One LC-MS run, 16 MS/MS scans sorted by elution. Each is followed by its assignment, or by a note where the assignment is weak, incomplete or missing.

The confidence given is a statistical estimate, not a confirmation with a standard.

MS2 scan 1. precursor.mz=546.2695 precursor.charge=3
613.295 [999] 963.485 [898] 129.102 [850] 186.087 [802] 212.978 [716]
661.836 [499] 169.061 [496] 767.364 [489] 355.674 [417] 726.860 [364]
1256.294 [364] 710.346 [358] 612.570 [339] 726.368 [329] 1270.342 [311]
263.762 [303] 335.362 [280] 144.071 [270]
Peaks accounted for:
613.295: y5
710.346: y6
355.674: y6++
767.364: y7
963.485: y9
661.836: y13++
726.368: y14++
186.087: b2
169.061: b2-NH3
Call: ANEGSSKPVGPPPERD 0.90
Mods: none
Formula: C68H109N21O26
Error: +0.9 ppm
Bonds covered: 6 of 15
Organism: Bos taurus
Observed mass: 1635.787 Da
Order not shown by the fragments: A1-N2, G4-K7, P8-V9, P12-D16

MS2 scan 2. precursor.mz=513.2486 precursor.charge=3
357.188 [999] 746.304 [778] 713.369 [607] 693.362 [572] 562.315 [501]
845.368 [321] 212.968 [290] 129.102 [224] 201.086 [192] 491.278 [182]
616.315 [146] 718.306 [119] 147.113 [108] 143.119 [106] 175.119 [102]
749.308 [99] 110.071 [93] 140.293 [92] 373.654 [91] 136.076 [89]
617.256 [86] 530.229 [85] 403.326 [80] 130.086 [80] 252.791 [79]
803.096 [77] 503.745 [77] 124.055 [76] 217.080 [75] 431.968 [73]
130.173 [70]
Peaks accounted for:
147.113: y1
491.278: y5
562.315: y6
693.362: y7
530.229: b6
617.256: b7
746.304: b8
373.654: b8++
845.368: b9
129.102: y1-H2O
130.086: y1-NH3
718.306: a8
217.080: int. SE
Call: SGGRGDSEVMASSAVK 0.90
Mods: none
Formula: C60H104N20O25S
Error: +2.4 ppm
Bonds covered: 7 of 15
Observed mass: 1536.724 Da
Order not shown by the fragments: S1-D6, S12-V15

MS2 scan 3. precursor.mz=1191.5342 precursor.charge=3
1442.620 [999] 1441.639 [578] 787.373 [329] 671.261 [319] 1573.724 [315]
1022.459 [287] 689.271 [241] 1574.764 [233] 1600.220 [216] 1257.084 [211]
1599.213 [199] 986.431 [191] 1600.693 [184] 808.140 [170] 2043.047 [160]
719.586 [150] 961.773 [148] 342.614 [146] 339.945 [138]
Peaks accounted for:
1573.724: y15
787.373: y15++
986.431: y19++
1257.084: y25++
1441.639: y29++
1599.213: y32++
689.271: b8
671.261: b8-H2O
Call: SGAGTGEEPGSQGLNGEAGPEDPSRETSAEENGPTAK picked at isotope +2 0.60
Observed mass: 3571.581 Da (M+2 peak)

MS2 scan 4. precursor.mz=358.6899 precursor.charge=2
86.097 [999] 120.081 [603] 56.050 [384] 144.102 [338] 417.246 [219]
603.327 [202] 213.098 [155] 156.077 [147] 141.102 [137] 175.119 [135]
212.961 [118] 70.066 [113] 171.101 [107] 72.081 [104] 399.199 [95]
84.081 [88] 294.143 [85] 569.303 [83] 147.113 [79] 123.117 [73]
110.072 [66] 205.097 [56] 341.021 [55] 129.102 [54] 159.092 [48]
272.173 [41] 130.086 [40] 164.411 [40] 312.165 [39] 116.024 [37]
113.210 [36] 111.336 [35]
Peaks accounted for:
156.077: y1
213.098: y2
312.165: y3
399.199: y4
569.303: y6
205.097: b2
72.081: immonium V
86.097: immonium L/I
110.072: immonium H
120.081: immonium F
Call: FGLSVGH 0.90
Mods: none
Formula: C33H49N9O9
Error: -0.1 ppm
Bonds covered: 6 of 6
Organism: Bos taurus
Observed mass: 715.365 Da
Order not shown by the fragments: none

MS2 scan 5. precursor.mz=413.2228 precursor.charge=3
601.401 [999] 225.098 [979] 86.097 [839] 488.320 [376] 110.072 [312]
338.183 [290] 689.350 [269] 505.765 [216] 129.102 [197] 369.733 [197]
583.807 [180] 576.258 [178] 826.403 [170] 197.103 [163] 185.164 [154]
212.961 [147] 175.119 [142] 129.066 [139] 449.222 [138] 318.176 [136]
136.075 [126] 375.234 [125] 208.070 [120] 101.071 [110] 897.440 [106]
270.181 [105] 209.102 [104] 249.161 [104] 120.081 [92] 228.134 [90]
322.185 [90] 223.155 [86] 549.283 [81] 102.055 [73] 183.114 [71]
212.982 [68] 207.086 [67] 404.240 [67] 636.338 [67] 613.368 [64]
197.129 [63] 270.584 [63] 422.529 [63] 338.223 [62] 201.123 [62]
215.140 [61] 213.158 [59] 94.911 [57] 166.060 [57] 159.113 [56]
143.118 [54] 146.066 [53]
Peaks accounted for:
175.119: y1
318.176: y2
576.258: y4
689.350: y5
826.403: y6
897.440: y7
449.222: y7++
505.765: y8++
583.807: y10++
129.066: b2
228.134: b3
101.071: a2
270.181: int. GVL
322.185: int. LAH
86.097: immonium L/I
102.055: immonium E
110.072: immonium H
Call: AGVLAHLEEE[+14.0157]R 0.80
Observed mass: 1236.647 Da

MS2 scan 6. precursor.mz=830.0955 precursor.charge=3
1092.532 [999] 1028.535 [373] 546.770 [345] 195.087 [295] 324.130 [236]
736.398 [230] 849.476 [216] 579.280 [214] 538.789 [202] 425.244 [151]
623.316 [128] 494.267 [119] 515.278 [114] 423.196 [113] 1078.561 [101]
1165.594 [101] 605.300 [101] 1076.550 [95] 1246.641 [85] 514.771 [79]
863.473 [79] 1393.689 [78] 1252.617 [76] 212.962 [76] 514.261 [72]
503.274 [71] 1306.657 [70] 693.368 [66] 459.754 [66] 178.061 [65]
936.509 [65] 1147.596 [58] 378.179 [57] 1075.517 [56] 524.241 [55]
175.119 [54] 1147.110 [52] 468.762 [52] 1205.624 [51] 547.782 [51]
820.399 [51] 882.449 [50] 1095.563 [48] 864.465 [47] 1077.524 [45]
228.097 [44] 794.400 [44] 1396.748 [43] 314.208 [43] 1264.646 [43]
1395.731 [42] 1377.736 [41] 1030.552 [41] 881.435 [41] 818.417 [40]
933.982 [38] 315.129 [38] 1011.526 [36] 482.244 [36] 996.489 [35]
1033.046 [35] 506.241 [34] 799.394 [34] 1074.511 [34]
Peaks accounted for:
579.280: y5
794.400: y7
881.435: y8
1092.532: y10
546.770: y10++
1205.624: y11
1306.657: y12
1393.689: y13
1033.046: y20++
1147.110: y22++
195.087: b2
324.130: b3
423.196: b4
524.241: b5
623.316: b6
736.398: b7
849.476: b8
425.244: b8++
936.509: b9
468.762: b9++
1395.731: b14
515.278: y5-CH4SO
1028.535: y10-CH4SO
1074.511: y10-H2O
1075.517: y10-NH3
514.771: y10-CH4SO++
506.241: b5-H2O
605.300: b6-H2O
459.754: b9-H2O++
503.274: b10-H2O++
538.789: b11-H2O++
1264.646: b13-H2O
1377.736: b14-H2O
882.449: b18-NH3++
314.208: int. TVL
514.261: int. PNSSK
Call: GHEVTVLISSASTIPNSSKPSTM[+15.9949]K picked at isotope +1 0.95
Mods: oxidation on M23
Formula: C105H179N29O38S
Bonds covered: 15 of 23
Observed mass: 2487.265 Da (M+1 peak)
Order not shown by the fragments: G1-H2, S10-A11, P15-N16, S18-K19, P20-K24

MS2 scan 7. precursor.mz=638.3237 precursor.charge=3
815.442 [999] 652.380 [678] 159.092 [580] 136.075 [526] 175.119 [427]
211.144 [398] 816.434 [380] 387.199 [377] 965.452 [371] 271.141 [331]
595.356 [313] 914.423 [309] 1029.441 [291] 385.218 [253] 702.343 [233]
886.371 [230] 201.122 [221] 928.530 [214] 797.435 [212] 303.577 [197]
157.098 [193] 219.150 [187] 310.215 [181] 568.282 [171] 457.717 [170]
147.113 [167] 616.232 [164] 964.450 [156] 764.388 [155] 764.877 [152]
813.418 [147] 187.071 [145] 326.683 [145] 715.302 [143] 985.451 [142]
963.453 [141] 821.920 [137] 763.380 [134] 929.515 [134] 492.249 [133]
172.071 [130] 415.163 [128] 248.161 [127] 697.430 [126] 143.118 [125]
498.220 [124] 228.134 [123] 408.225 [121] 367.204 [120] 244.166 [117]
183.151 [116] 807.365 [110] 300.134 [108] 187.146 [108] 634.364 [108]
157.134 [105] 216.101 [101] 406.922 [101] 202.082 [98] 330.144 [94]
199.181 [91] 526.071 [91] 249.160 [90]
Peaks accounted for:
147.113: y1
248.161: y2
385.218: y3
595.356: y5
652.380: y6
815.442: y7
408.225: y7++
928.530: y8
821.920: y14++
157.098: b2
271.141: b3
886.371: b8
634.364: y6-H2O
797.435: y7-H2O
764.388: y13-H2O++
764.877: y13-NH3++
172.071: int. GN
183.151: int. PL-CO
202.082: int. SN
211.144: int. PL
300.134: int. PW[+15.9949]
415.163: int. PW[+15.9949]D
715.302: int. PW[+15.9949]DSNV
136.075: immonium Y
159.092: immonium W
Call: VGNPW[+15.9949]DSNVLYGPLHTK 0.70
Observed mass: 1911.949 Da

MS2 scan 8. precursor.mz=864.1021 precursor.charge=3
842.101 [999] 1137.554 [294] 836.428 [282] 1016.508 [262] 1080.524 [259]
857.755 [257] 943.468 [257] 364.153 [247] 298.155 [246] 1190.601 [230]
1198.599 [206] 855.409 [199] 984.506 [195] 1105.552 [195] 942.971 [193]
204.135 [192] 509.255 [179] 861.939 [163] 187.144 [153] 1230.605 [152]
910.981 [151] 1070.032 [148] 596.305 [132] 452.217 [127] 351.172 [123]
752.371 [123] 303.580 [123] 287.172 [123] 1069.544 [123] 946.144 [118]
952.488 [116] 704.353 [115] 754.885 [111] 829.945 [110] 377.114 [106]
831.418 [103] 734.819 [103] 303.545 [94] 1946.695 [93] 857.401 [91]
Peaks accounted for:
204.135: y2
351.172: y3
452.217: y4
1080.524: y10
942.971: y17++
1016.508: y18++
1137.554: y20++
1230.605: y21++
704.353: b5
754.885: b12++
287.172: y3-CH4SO
984.506: y18-CH4SO++
1105.552: y20-CH4SO++
1198.599: y21-CH4SO++
298.155: b2-NH3
952.488: b16-NH3++
842.101: precursor-CH4SO+++
857.755: precursor-NH3+++
943.468: y17++ isotope
Call: KWNQFYSEVLGRPTTLSETM[+15.9949]GK picked at isotope +2 0.90
Mods: oxidation on M20
Formula: C115H178N30O36S
Bonds covered: 8 of 21
Observed mass: 2589.284 Da (M+2 peak)
Order not shown by the fragments: N3-Q4, Y6-R12, P13-E18, G21-K22

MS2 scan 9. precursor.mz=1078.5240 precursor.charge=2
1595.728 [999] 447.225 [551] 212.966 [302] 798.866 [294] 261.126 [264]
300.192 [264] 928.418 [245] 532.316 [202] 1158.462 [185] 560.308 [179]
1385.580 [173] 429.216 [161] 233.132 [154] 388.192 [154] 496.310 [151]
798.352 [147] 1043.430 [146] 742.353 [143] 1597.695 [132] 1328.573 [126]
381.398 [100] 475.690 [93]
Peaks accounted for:
742.353: y6
928.418: y8
1043.430: y9
1158.462: y10
1328.573: y12
1385.580: y13
1595.728: y15
300.192: b3
447.225: b4
560.308: b5
429.216: b4-H2O
496.310: b5-CH4SO
532.316: a5
233.132: int. IM[+15.9949]-CO
261.126: int. IM[+15.9949]
Call: SVIM[+15.9949]LPLGAVDDGEHSQNEK picked at isotope +1 0.90
Mods: oxidation on M4
Formula: C90H147N25O34S
Bonds covered: 9 of 19
Organism: Bos taurus
Observed mass: 2155.033 Da (M+1 peak)
Order not shown by the fragments: S1-I3, P6-L7, A9-V10, G13-E14, H15-K20

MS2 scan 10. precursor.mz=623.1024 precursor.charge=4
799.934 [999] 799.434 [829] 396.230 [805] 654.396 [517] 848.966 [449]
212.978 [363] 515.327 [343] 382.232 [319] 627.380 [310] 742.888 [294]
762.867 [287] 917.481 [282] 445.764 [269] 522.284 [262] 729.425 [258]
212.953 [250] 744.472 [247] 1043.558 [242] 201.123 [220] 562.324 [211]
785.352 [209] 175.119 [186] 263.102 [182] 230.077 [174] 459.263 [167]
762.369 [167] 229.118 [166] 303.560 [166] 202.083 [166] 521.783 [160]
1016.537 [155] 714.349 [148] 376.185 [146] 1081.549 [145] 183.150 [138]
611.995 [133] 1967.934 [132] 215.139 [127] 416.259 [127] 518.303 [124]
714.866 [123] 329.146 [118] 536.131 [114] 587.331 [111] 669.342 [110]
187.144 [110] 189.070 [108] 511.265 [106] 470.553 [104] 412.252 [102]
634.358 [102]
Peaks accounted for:
175.119: y1
459.263: y5
587.331: y6
742.888: y13++
799.434: y14++
848.966: y15++
611.995: y16+++
654.396: b6
396.230: b7++
445.764: b8++
634.358: b16+++
1043.558: b18++
412.252: int. LLQG
799.934: y14++ isotope
Call: VREVVAHVLEQERELLQGVGAR picked at isotope +2 0.90
Mods: none
Formula: C107H183N35O33
Bonds covered: 8 of 21
Observed mass: 2488.380 Da (M+2 peak)
Order not shown by the fragments: V1-A6, E10-L16, V19-A21

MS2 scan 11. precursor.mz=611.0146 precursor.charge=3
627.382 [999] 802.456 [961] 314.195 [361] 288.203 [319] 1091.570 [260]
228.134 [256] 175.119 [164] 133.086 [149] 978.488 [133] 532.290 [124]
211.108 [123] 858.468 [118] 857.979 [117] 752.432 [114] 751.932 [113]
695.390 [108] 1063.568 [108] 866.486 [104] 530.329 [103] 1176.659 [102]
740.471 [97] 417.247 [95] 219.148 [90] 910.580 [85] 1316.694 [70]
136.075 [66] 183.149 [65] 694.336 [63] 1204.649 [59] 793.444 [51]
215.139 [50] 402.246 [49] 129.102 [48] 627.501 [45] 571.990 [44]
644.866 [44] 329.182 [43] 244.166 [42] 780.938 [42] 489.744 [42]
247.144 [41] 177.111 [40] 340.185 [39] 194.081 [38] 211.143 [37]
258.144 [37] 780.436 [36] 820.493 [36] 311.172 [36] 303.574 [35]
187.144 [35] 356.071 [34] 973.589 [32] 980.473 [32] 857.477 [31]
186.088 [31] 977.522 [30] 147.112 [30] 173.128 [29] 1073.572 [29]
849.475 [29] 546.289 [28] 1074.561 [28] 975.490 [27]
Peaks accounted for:
175.119: y1
288.203: y2
417.247: y3
530.329: y4
627.382: y5
314.195: y5++
740.471: y6
910.580: y8
644.866: y11++
695.390: y12++
751.932: y13++
802.456: y14++
866.486: y15++
228.134: b2
329.182: b3
978.488: b9
1091.570: b10
1204.649: b11
793.444: y14-H2O++
857.477: y15-H2O++
857.979: y15-NH3++
211.108: b2-NH3
311.172: b3-H2O
1176.659: a11
183.149: int. IP-CO
187.144: int. TL-CO
211.143: int. IP
215.139: int. TL
340.185: int. PLE
752.432: y13++ isotope
Call: VQTLTLQDGLIPLEIR + a sodium ion in place of a proton (+21.982 Da) (site open) 0.90
Organism: Bos taurus
Observed mass: 1830.022 Da

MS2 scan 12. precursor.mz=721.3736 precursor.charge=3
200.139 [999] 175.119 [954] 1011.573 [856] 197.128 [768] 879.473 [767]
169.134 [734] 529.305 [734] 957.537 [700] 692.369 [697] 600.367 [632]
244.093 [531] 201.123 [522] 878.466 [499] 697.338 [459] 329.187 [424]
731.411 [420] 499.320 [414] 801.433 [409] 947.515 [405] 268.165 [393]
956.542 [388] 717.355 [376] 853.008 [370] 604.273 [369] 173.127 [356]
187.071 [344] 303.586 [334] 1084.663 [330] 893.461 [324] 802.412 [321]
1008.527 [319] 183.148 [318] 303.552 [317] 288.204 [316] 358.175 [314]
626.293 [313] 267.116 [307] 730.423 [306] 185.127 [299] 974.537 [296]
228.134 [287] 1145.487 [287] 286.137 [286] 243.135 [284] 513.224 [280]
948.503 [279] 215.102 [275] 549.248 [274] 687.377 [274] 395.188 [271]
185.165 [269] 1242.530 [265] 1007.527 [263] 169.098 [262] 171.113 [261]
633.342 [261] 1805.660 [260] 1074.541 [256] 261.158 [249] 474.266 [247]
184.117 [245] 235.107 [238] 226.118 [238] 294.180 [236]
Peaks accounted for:
173.127: y3++
499.320: y5
600.367: y6
731.411: y7
878.466: y8
1007.527: y9
513.224: b4
626.293: b5
697.338: b6
893.461: b8
267.116: a2
879.473: y8 isotope
1008.527: y9 isotope
Call: M[+15.9949]FFALAPVASTEFMTGPVVK picked at isotope +3 0.99
Mods: oxidation on M1
Formula: C101H155N21O27S2
Bonds covered: 10 of 19
Organism: Bos taurus
Observed mass: 2161.099 Da (M+3 peak)
Order not shown by the fragments: M1-A4, P7-V8, A9-T11, G16-P17, V18-K20

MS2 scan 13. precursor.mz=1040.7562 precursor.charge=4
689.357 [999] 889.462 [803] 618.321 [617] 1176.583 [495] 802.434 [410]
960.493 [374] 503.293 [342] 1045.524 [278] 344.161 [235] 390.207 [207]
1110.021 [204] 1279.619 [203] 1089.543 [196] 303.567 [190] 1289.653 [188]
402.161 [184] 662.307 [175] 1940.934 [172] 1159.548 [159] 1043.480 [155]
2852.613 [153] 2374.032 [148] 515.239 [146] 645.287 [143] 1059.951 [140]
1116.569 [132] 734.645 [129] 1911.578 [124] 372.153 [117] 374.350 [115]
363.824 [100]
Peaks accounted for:
390.207: y3
503.293: y4
618.321: y5
689.357: y6
802.434: y7
889.462: y8
960.493: y9
1089.543: y10
1176.583: y11
1289.653: y12
1110.021: y20++
402.161: b4
515.239: b5
662.307: b6
1940.934: b17
1159.548: y11-NH3
645.287: b6-NH3
344.161: int. PVM[+15.9949]
Call: ASNEIFPSLDKNYQVAYPDC[+71.0371]SPVM[+15.9949]ILSEASLADLNTR picked at isotope +1 0.85
Mods: propionamide on C20 and oxidation on M24
Formula: C181H284N46O62S2
Bonds covered: 14 of 36
Organism: Bos taurus
Observed mass: 4158.996 Da (M+1 peak)
Order not shown by the fragments: A1-E4, P7-Y17, P18-I25, N35-R37

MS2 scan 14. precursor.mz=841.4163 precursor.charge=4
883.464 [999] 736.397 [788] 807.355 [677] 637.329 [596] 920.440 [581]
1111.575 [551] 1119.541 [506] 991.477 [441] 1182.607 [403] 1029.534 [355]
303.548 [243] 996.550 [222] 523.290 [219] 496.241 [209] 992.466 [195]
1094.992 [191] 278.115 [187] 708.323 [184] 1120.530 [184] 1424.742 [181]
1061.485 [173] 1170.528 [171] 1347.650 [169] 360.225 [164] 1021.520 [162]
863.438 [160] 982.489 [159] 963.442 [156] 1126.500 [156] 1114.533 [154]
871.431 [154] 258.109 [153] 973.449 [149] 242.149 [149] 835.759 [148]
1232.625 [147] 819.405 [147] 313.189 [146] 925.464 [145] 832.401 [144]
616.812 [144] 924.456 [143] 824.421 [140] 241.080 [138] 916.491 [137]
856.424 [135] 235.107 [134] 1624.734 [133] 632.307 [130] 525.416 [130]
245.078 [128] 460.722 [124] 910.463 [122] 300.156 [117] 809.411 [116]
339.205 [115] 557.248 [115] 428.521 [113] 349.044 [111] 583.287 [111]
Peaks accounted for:
360.225: y3
523.290: y4
637.329: y5
736.397: y6
883.464: y7
996.550: y8
1111.575: y9
1182.607: y10
1424.742: y12
807.355: b7
920.440: b8
460.722: b8++
991.477: b9
496.241: b9++
1119.541: b10
1232.625: b11
616.812: b11++
1347.650: b12
1624.734: b14
242.149: int. QL
258.109: int. QE
278.115: int. NY
300.156: int. LAD
313.189: int. LAQ
Call: KSEM[+15.9949]ESVLAQLDNYGQQELADLFVNYNVK picked at isotope +1 0.95
Mods: oxidation on M4
Formula: C147H229N37O51S
Bonds covered: 16 of 28
Observed mass: 3361.636 Da (M+1 peak)
Order not shown by the fragments: K1-V7, N13-Y14, G15-Q17, E18-L19, N27-K29

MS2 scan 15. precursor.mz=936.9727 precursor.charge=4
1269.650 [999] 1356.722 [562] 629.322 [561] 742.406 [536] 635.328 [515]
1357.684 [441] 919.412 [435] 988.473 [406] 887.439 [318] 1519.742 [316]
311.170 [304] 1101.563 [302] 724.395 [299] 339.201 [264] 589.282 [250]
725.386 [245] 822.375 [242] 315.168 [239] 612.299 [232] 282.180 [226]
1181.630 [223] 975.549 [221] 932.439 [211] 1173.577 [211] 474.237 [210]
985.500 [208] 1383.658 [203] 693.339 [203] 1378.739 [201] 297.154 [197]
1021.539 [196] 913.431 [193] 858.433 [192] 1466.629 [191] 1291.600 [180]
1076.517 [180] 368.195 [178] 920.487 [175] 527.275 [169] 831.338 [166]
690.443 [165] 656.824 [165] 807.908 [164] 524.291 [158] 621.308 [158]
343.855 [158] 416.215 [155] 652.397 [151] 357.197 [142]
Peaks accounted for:
524.291: y4
887.439: y7
988.473: y8
1101.563: y9
1269.650: y11
635.328: y11++
1519.742: y13
315.168: b3
629.322: b7
742.406: b8
297.154: b3-H2O
368.195: b4-H2O
612.299: b7-NH3
724.395: b8-H2O
725.386: b8-NH3
282.180: int. PAL
Call: NVTASGVIPQ[+0.9840]ISLIM[+15.9949]GPC[+71.0371]AGGAVYSPALTDFTFMVK picked at isotope +1 0.50 or NVTASGVIPQISLIM[+15.9949]GPC[+71.0371]AGGAVYSPALTDFTFMVK picked at isotope +2 0.40
A deamidated peptide is hard to tell from a heavier isotope of the unmodified one.
Organism: Bos taurus
Observed mass: 3743.862 Da (M+1 peak)

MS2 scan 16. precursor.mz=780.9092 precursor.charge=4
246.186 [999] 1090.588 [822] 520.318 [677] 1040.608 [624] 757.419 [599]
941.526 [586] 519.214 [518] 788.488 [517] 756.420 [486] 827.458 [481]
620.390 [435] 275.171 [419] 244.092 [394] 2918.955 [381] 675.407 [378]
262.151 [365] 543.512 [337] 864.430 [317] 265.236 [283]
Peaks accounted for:
275.171: y3
675.407: y7
788.488: y8
1090.588: y11
519.214: b5
Call: GFDQAPVVDESGVILGMVTLGNMLSSLLAGK picked at isotope +2 0.60
Observed mass: 3119.608 Da (M+2 peak)

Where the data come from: Sample source (organism): Bos taurus. Sample conditions: strain: German Holstein; material: kidney cortex and medulla; medium: total mixed ration, 15% crude protein. Cleaved with trypsin. MS instrument: Q Exactive HF.